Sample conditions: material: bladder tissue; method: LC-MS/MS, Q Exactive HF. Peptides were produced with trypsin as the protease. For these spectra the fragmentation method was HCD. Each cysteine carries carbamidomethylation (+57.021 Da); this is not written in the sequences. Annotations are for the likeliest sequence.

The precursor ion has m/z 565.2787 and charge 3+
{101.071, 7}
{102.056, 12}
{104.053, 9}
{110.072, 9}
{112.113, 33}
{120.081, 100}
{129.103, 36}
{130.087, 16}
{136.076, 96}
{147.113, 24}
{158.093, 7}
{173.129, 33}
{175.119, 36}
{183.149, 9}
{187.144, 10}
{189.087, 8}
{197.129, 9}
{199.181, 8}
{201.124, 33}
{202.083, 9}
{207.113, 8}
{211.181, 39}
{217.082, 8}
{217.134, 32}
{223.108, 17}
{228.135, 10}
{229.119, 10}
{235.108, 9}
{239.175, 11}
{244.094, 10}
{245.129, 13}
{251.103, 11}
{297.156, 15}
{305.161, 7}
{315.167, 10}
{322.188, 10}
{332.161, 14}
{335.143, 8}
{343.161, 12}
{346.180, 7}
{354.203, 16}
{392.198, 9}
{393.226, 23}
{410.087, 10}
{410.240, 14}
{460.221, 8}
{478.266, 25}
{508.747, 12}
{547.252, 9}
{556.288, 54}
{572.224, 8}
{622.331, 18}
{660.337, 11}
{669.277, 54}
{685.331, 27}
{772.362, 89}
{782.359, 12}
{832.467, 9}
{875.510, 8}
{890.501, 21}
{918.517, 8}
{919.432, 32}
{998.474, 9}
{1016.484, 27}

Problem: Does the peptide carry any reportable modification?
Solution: No, nothing to report.

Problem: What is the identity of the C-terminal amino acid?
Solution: Residue: arginine (R).

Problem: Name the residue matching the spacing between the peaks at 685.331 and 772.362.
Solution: Here the gap is 87.031, a match for serine (S) with its residue mass of 87.032.

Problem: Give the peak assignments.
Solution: 102.056 imm(E) | 120.081 imm(F) | 136.076 imm(Y) | 158.093 y1-NH3 | 173.129 int. SI-CO | 175.119 y1 | 189.087 int. SE-CO | 201.124 int. SI | 207.113 int. FS-CO | 217.082 int. SE | 217.134 int. PF-CO | 223.108 a2 | 228.135 int. IGG | 235.108 int. FS | 245.129 int. PF | 251.103 b2 | 305.161 y2-NH3 | 315.167 int. SIGG | 322.188 y2 | 332.161 int. SPF | 346.180 b3-H2O | 393.226 y3 | 460.221 y7++ | 508.747 y8++ | 556.288 y4 | 660.337 b7-H2O | 685.331 y5 | 772.362 y6 | 919.432 y7 | 998.474 y8-H2O | 1016.484 y8

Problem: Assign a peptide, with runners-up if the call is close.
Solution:
1. YSIGGLSPFSEYAFR (prob. 99%)